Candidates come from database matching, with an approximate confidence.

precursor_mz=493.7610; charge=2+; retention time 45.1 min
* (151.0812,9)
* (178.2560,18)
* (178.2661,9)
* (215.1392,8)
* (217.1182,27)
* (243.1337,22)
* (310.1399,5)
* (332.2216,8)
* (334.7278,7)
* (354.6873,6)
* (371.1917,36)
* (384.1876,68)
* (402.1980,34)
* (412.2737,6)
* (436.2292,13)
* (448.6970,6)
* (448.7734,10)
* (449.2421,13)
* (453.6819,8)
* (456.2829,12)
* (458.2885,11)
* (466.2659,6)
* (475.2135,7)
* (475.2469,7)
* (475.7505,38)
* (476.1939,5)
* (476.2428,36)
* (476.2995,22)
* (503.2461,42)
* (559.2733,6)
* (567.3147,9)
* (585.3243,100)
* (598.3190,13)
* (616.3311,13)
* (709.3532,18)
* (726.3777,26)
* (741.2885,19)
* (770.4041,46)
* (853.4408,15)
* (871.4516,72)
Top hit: LEQLTGQTP, 0.99
Modifications: none | Formula: C42H71N11O16 | Calculated monoisotopic mass: 985.5080 Da | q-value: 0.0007 | Protein: Large ribosomal subunit protein uL5 (RPL11, P62913) | Neutral mass: 985.507 Da | Residues whose order the peaks leave open: L1-E2, G6-Q7
Annotated peaks: {"a2": 215.1392, "y2": 217.1182, "b2": 243.1337, "b3": 371.1917, "y4-H2O": 384.1876, "y4": 402.1980, "b4-H2O": 466.2659, "y5": 503.2461, "b5-H2O": 567.3147, "b5": 585.3243, "y6-H2O": 598.3190, "y6": 616.3311, "y7-H2O": 726.3777, "b7": 770.4041, "b8-H2O": 853.4408, "b8": 871.4516}

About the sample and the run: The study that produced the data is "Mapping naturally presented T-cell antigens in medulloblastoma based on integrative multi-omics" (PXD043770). The sample was prepared from Homo sapiens. Experimental condition: material: brain tumor tissue; clinical group: medulloblastoma; extract: HLA class I immunoprecipitation (W6/32). Note that the peptides were measured with no protease digestion. Precursors were fragmented using CID; instrument: Orbitrap Fusion Lumos.